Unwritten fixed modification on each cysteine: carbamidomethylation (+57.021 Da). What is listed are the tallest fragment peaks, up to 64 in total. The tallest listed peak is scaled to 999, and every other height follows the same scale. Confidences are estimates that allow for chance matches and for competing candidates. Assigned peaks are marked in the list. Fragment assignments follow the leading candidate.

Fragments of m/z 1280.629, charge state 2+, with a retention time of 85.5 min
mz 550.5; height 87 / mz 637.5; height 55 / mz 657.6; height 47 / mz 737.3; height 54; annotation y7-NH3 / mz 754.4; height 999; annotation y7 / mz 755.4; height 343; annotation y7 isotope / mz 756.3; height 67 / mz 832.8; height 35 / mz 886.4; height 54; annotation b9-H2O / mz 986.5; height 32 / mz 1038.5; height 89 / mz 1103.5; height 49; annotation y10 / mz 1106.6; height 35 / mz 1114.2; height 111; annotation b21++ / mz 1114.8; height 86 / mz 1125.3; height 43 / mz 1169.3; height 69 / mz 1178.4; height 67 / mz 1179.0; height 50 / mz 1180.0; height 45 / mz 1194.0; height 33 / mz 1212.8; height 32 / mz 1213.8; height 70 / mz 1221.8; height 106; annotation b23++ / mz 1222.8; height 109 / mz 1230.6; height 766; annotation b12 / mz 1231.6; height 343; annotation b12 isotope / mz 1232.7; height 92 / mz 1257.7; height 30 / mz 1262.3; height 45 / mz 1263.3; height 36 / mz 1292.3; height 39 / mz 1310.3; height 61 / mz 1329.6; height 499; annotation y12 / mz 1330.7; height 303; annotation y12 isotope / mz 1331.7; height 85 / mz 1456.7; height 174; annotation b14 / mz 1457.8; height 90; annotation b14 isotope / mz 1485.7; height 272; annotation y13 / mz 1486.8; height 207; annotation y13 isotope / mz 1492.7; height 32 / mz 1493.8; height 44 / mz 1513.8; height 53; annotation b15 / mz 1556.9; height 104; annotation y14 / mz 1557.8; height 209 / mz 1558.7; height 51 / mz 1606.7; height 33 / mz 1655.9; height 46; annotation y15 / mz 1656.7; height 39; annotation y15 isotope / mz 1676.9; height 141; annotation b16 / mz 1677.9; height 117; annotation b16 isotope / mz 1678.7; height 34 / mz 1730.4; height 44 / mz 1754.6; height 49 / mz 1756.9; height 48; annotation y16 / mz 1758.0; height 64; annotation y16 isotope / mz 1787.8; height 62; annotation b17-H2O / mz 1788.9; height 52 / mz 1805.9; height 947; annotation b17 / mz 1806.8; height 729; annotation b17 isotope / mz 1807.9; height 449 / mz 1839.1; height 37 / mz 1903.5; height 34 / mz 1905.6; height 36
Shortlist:
1) TVITDSGETVARPEGYEPPVQQSV at M+1 (confidence 0.90)
Theoretical neutral mass: 2558.2500 Da
Share of listed intensity explained: 73%
Bonds covered: 11 of 23

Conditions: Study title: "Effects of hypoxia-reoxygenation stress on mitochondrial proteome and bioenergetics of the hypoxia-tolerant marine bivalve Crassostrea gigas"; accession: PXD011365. This sample is of Magallana gigas origin. The sample: material: gill mitochondria; extract: phosphoprotein-enriched mitochondrial proteins. The peptides come from proteins digested with trypsin. Spectra were acquired by CID fragmentation. Fragments were measured at unit resolution, so match them within 0.5 m/z.